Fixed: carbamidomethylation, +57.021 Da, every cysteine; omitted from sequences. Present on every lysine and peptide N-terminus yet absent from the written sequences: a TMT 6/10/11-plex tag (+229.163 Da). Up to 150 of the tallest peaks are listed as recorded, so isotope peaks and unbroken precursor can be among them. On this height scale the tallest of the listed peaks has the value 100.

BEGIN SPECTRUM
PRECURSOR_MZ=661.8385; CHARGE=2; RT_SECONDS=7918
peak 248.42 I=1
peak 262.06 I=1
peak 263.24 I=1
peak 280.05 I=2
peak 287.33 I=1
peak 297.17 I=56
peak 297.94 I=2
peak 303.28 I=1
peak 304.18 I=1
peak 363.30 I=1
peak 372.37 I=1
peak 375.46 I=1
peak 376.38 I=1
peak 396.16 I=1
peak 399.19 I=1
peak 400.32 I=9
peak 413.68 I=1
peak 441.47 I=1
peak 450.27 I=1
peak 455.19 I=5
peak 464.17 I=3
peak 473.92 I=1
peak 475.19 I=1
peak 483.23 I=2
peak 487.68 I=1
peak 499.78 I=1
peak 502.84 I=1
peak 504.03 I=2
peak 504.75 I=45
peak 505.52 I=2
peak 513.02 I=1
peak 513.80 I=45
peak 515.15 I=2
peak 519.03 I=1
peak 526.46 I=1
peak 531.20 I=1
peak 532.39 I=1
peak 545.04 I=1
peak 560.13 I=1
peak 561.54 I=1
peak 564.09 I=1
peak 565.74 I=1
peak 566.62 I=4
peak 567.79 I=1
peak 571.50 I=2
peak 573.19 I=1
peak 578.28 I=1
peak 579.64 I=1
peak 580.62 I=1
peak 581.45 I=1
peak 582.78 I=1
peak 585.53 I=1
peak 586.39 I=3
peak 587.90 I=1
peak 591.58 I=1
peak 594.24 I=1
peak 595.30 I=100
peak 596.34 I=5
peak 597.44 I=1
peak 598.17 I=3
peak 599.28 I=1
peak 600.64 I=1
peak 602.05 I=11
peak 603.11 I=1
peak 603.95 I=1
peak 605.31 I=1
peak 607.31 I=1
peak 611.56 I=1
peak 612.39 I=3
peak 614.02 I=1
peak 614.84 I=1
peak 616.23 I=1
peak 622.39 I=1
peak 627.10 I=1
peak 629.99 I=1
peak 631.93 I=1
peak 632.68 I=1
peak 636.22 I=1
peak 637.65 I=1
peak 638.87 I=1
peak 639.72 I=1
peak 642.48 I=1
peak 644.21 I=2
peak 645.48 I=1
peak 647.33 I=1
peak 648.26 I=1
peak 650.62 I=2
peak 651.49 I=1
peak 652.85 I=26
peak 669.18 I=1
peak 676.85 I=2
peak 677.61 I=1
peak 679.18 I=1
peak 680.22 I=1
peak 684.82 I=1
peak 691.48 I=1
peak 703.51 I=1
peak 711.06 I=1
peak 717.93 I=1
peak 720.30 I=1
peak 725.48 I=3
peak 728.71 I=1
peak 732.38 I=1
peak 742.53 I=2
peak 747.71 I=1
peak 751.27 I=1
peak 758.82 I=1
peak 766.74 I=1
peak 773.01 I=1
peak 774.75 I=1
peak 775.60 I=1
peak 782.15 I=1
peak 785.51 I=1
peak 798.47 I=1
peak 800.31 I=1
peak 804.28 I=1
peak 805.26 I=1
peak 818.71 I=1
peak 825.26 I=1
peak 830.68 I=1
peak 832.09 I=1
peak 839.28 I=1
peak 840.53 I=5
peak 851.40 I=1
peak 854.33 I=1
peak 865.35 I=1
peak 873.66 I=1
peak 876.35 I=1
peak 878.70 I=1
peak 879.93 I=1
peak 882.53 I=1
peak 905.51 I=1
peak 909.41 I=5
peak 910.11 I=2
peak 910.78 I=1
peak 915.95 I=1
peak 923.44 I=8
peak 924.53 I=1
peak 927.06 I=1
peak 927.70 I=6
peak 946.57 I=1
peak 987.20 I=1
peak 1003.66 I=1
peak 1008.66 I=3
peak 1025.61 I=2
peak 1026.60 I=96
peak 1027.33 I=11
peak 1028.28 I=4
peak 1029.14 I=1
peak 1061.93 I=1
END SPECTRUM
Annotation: y_2 = 297.17; y_4 = 483.23; y_5 = 598.17; y_8 = 923.44; b_2 = 400.32; b_4 = 612.39; b_5 = 725.48; b_6 = 840.53; b_7 = 927.70; b_8 = 1026.60; b_7-H2O = 909.41; b_8-H2O = 1008.66; parent-H2O 2+ = 652.85; y_5 isotope = 599.28; y_8 isotope = 924.53
Ranking:
1. GIPDLDSVYD (very strong)
PTMs: only the fixed ones
Elemental formula: C56[13C]4H92N11[15N]O21
Monoisotopic mass: 1321.6605 Da
Error: +1.5 ppm
Matched intensity: 40%
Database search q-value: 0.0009
Source protein: Narbonolide/10-deoxymethynolide synthase PikA1 (PAPYR_8948, A0ABQ8U9J5)
Protein's organism: Paratrimastix pyriformis
Cleavage: one end was not made by the enzyme
Residues whose order the peaks leave open: G1-I2, P3-D4, Y9-D10

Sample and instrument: The sample analysed here came from Paratrimastix pyriformis. Conditions of this sample: material: cells; tmt channels: differential centrifugation subcellular fractions (LOPIT). The digesting enzyme was trypsin. Spectra from Orbitrap Fusion, fragmentation method CID. Expect fragment mass errors of up to 0.5 m/z.